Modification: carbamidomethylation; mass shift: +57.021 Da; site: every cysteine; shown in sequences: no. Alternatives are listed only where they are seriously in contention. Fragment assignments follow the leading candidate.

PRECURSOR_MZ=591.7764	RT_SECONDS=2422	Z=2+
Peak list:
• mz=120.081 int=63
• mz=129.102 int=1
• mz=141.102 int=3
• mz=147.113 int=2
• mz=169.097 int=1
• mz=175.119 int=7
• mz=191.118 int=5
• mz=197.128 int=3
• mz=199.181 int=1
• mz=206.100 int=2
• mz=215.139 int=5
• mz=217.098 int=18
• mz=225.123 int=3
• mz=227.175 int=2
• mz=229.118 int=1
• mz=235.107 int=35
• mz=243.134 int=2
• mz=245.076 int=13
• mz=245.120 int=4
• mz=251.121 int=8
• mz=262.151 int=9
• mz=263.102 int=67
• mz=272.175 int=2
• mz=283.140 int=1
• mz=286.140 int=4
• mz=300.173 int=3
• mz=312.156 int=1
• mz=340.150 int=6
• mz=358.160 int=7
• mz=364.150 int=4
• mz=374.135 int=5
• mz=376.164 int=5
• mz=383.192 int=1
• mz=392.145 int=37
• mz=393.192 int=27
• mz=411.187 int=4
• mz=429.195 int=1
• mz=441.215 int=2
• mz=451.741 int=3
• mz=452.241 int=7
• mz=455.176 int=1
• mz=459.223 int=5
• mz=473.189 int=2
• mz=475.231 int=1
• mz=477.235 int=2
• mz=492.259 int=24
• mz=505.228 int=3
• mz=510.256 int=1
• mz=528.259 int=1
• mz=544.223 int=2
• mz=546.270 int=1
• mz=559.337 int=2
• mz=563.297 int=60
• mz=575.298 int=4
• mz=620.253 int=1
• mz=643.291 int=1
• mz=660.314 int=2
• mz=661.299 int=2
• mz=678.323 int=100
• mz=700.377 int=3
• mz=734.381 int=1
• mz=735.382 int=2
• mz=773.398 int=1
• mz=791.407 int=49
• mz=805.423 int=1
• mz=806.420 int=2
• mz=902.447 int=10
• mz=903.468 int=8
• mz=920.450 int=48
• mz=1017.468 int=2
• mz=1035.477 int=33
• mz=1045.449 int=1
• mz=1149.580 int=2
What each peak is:
m/z 175.119: y1
m/z 262.151: y2
m/z 393.192: y3
m/z 492.259: y4
m/z 563.297: y5
m/z 678.323: y6
m/z 791.407: y7
m/z 920.450: y8
m/z 1035.477: y9
m/z 263.102: b2
m/z 392.145: b3
m/z 505.228: b4
m/z 620.253: b5
m/z 376.164: y3-NH3
m/z 475.231: y4-NH3
m/z 546.270: y5-NH3
m/z 660.314: y6-H2O
m/z 661.299: y6-NH3
m/z 773.398: y7-H2O
m/z 902.447: y8-H2O
m/z 1017.468: y9-H2O
m/z 374.135: b3-H2O
m/z 235.107: a2
m/z 364.150: a3
m/z 477.235: a4
m/z 215.139: internal EL-CO
m/z 225.123: internal EL-H2O
m/z 229.118: internal LD
m/z 243.134: internal EL
m/z 245.076: internal DE
m/z 286.140: internal DAV
m/z 340.150: internal DEL-H2O
m/z 358.160: internal DEL
m/z 429.195: internal ELDA
m/z 473.189: internal DELD
m/z 120.081: immonium F
Candidate: FDELDAVMSR (secure)
Mods: none; Elemental formula: C50H79N13O18S; Error: -0.4 ppm; Bonds covered: 9 of 9; Precursor neutral mass: 1181.538 Da; Order not shown by the fragments: none

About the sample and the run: Sample conditions: run type: standard. Method used for fragmentation: HCD. Sample: chemically synthesised peptides.